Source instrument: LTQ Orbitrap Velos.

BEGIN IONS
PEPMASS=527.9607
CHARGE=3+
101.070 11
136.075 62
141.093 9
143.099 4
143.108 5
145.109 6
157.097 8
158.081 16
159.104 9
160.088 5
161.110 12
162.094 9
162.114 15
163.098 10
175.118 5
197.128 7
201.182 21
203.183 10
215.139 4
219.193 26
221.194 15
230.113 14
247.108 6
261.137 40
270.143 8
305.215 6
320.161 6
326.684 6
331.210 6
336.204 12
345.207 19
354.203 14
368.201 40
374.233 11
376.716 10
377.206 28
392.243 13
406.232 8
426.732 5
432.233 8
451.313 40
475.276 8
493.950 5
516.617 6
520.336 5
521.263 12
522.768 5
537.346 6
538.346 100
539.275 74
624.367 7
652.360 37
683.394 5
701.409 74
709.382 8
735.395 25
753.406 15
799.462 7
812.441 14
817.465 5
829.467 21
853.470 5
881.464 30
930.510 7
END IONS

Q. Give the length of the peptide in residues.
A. A total of 8 residues.

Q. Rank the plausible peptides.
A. [iTRAQ8plex]-SM[Oxidation]LTQYSK[iTRAQ8plex]
Estimated confidence: confident
Runners-up: -

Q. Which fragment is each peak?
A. 451.313 (y1+); 538.346 (y2+); 701.409 (y3+); 829.467 (y4+); 930.510 (y5+); 392.243 (b1+); 539.275 (b2+); 652.360 (b3+); 753.406 (b4+); 881.464 (b5+); 520.336 (y2-H2O+); 683.394 (y3-H2O+); 812.441 (y4-NH3+); 406.232 (y4-H2O++); 475.276 (b2-CH4SO+); 521.263 (b2-H2O+); 735.395 (b4-H2O+); 817.465 (b5-CH4SO+); 624.367 (a3+); 853.470 (a5+); 197.128 (LT-H2O internal); 215.139 (LT internal); 230.113 (TQ internal); 101.070 (imm Q); 136.075 (imm Y); 305.215 (intact tag)

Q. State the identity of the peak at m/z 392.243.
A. m/z 392.243 is labelled b1+, which refers to the first residue (S), charge 1+.

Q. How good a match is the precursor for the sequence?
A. Error in ppm: -5.7 (calculated m/z 527.9637).

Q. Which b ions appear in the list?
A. b1, b2, b3, b4 and b5.